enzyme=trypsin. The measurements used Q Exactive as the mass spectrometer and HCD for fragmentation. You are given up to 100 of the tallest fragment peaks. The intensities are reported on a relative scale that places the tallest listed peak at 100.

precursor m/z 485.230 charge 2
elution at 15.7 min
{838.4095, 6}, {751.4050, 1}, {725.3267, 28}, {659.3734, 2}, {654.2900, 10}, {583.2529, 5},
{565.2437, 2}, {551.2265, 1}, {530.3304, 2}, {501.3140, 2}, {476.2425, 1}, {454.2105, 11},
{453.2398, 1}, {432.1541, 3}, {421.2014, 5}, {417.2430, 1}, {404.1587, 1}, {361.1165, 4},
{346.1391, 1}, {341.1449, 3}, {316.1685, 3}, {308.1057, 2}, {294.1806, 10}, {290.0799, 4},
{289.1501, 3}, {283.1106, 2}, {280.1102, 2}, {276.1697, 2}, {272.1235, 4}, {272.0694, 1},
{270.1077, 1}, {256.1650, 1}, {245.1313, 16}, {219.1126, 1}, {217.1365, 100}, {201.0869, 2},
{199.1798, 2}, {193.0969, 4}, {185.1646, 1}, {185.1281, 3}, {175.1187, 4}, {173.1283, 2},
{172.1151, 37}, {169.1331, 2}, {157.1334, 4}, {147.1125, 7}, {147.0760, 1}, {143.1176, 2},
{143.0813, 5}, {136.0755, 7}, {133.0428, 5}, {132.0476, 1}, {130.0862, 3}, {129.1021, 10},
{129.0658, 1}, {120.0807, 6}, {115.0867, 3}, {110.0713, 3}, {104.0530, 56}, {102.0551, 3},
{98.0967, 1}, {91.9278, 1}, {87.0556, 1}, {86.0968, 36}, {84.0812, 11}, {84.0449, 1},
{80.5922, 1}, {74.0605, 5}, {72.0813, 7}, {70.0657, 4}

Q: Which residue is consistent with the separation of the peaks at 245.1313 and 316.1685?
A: Gap: 71.0372 | Match: alanine (A) | Residue mass: 71.0371

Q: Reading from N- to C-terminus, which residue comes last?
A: That is lysine (K).

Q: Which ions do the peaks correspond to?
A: E-H2O immonium at 84.0449, K-NH3 immonium at 84.0812, L/I immonium at 86.0968, E immonium at 102.0551, M immonium at 104.0530, int. AA-CO at 115.0867, F immonium at 120.0807, y1-H2O at 129.1021, y1-NH3 at 130.0862, C(cam) immonium at 133.0428, int. AA at 143.0813, y1 at 147.1125, int. LA-CO at 157.1334, int. LA at 185.1281, int. AE at 201.0869, a2 at 217.1365, b2 at 245.1313, int. LAA at 256.1650, int. EC(+57.02)-H2O at 272.0694, int. AAE at 272.1235, y2-H2O at 276.1697, int. C(+57.02)F-CO at 280.1102, int. EC(+57.02) at 290.0799, y2 at 294.1806, int. C(+57.02)F at 308.1057, b3 at 316.1685, int. AEC(+57.02) at 361.1165, int. AAEC(+57.02) at 432.1541, y3 at 454.2105, y4-H2O at 565.2437, y4 at 583.2529, y5 at 654.2900, y6 at 725.3267, y7 at 838.4095

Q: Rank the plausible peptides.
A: MLAAEC(+57.02)FK
Estimated confidence: secure, 99%
Other possibilities: none